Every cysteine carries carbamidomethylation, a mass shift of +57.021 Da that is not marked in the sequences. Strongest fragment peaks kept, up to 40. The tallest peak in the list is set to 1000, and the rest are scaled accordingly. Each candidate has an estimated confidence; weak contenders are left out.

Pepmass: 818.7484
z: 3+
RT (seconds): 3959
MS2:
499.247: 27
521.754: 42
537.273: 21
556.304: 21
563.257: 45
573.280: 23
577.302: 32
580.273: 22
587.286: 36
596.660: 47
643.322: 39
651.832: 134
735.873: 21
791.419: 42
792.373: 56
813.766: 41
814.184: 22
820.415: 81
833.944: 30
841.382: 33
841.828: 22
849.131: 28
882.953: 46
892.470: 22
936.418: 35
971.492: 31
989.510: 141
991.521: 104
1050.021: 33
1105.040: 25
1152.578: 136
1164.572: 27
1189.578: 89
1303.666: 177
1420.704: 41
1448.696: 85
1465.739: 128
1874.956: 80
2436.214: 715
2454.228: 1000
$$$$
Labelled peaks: y7 = 791.419; y8 +T = 892.470; y9 +P = 989.510; y10 +Y = 1152.578; y16 = 1874.956; y18²⁺ +SH = 1050.021; b5 = 580.273; b7 +PD = 792.373; b9²⁺ +LH = 521.754; b10 +F = 1189.578; b11²⁺ +I = 651.832; b12 +Y = 1465.739; b19²⁺ = 1105.040; y5-H2O = 573.280; y9-H2O = 971.492; b5-NH3 = 563.257; b11-NH3²⁺ = 643.322; b12-NH3 = 1448.696; parent = 2454.228
Interpretation: QNLSHPDLHFIYPTVTTEDVK
Assignment confidence: 0.50
Runners-up: QNISHPDLHFIYPTVTTEDVK (0.50)
Mass alone cannot separate the I and L versions.
Neutral mass: 2453.223 Da

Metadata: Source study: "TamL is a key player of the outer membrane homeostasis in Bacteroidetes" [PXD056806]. Origin (species): Flavobacterium johnsoniae. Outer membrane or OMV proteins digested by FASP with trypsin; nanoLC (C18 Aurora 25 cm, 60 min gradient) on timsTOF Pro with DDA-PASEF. Proteins were digested with trypsin. Spectra from timsTOF Pro.